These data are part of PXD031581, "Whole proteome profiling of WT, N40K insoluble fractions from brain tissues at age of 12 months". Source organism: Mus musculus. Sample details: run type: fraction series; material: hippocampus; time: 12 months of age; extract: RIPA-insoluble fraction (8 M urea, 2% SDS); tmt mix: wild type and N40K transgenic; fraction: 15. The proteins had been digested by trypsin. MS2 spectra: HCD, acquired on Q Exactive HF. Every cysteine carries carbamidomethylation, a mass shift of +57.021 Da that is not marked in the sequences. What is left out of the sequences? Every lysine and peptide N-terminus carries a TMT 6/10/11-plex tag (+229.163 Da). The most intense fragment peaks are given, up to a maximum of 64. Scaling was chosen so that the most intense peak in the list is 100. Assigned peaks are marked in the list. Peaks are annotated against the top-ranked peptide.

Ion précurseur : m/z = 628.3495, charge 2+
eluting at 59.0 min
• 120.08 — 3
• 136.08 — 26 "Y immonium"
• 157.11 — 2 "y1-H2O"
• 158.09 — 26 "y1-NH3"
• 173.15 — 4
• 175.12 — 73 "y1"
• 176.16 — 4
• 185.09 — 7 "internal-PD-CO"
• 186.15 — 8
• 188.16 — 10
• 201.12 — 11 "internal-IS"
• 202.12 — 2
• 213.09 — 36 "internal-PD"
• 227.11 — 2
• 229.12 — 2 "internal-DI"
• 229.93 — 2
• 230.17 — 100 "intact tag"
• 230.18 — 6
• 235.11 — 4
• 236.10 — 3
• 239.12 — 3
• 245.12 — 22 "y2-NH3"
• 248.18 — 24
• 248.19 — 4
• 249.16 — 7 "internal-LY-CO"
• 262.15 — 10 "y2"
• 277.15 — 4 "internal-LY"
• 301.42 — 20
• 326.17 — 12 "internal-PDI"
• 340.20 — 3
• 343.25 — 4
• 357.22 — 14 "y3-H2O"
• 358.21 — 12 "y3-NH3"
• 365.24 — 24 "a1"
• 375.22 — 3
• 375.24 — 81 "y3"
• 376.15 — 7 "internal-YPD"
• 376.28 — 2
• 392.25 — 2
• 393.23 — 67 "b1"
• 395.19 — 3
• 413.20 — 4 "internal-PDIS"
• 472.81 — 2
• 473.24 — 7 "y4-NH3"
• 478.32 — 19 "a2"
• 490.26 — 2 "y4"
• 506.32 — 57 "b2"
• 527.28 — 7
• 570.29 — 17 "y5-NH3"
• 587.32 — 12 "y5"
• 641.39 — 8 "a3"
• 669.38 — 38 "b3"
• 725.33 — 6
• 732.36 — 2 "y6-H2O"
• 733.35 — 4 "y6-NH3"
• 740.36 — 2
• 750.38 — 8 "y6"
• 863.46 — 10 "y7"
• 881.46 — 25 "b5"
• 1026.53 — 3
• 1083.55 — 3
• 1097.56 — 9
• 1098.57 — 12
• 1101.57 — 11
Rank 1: YLYPDISR [possible]; alternatively YLYPDLSR [possible]
I/L variants: identical fragment masses.